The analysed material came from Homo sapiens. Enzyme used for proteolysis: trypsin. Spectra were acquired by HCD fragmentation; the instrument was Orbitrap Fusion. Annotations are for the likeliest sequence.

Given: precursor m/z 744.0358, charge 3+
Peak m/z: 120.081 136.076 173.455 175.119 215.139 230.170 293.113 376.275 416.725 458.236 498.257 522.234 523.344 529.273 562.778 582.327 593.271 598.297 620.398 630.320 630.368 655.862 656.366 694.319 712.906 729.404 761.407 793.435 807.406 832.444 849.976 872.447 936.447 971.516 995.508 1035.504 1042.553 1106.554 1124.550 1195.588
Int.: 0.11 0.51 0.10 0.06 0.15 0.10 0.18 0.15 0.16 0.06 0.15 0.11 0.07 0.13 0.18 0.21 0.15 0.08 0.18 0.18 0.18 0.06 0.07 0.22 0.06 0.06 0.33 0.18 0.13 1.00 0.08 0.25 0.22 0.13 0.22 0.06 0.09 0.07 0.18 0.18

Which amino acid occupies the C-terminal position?
Arginine (R).

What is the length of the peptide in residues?
Number of residues: 18.

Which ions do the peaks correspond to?
| m/z | ion |
|---|---|
| 175.119 | y1 +R |
| 522.234 | y4 +AEM(+15.99) |
| 593.271 | y5 +A |
| 694.319 | y6 +T |
| 807.406 | y7 +L |
| 936.447 | y8 +E |
| 1106.554 | y10 +AV |
| 630.368 | b4 |
| 761.407 | b5 +M |
| 832.444 | b6 +A |
| 995.508 | b7 +Y |
| 1124.550 | b8 +E |
| 1195.588 | b9 +A |
| 458.236 | y4-64 |
| 529.273 | y5-64 |
| 630.320 | y6-64 |
| 872.447 | y8-64 |
| 971.516 | y9-64 |
| 1042.553 | y10-64 |
| 215.139 | internal-LT |
| 293.113 | internal-YE |
| 136.076 | imm(Y) |
| 230.170 | cleaved tag |

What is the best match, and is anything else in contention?
* (+229.16)-IASEMAYEAVELTAAEM(+15.99)R - very high, 99%

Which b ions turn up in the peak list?
b4, b5, b6, b7, b8 and b9.